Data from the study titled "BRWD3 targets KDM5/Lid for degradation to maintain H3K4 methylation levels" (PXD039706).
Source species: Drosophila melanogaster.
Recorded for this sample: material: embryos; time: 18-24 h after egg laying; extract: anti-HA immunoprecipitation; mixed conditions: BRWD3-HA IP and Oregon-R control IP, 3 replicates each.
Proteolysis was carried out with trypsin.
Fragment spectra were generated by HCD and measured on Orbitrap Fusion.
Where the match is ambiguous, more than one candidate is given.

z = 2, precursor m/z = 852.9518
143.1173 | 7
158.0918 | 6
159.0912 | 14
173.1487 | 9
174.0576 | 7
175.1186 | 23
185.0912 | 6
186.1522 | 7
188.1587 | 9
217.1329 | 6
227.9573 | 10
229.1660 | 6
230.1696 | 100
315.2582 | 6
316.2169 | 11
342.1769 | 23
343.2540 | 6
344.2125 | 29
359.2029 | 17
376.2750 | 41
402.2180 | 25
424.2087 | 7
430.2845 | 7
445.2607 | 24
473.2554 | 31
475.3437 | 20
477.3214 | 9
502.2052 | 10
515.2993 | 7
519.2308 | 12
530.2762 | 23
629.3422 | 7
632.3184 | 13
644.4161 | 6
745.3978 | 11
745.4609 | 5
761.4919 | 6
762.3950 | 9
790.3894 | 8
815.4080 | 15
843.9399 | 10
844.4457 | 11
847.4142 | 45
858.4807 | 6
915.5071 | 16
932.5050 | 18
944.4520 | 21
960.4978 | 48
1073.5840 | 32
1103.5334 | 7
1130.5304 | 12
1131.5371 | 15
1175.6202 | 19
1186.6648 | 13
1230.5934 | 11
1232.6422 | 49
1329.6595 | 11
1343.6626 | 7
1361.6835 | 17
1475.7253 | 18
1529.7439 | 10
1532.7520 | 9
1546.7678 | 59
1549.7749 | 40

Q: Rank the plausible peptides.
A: (+229.16)-NEGPYGLIIC(+57.02)PSR (99%)

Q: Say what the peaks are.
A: 158.0918 [y1-NH3], 175.1186 [y1], 185.0912 [int PS], 230.1696 [whole tag], 316.2169 [a1], 342.1769 [y3-NH3], 344.2125 [b1], 359.2029 [y3], 445.2607 [a2], 473.2554 [b2], 502.2052 [y4-NH3], 519.2308 [y4], 530.2762 [b3], 632.3184 [y5], 745.3978 [y6], 762.3950 [a5], 790.3894 [b5], 843.9399 [precursor-H2O++], 844.4457 [precursor-H2O++ isotope], 847.4142 [b6], 858.4807 [y7], 915.5071 [y8], 932.5050 [a7], 960.4978 [b7], 1073.5840 [b8], 1175.6202 [y10], 1186.6648 [b9], 1232.6422 [y11], 1329.6595 [b10-NH3], 1361.6835 [y12]

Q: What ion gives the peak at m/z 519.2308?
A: The peak at m/z 519.2308 is the ion y4, which here means the last 4 residues (CPSR), charge 1+.

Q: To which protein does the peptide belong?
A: ATP-dependent RNA helicase abstrakt (abs, Q9V3C0), residues 251 to 263.

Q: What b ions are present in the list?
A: b1, b2, b3, b5, b6, b7, b8 and b9.

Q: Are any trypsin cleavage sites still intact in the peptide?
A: Zero missed sites.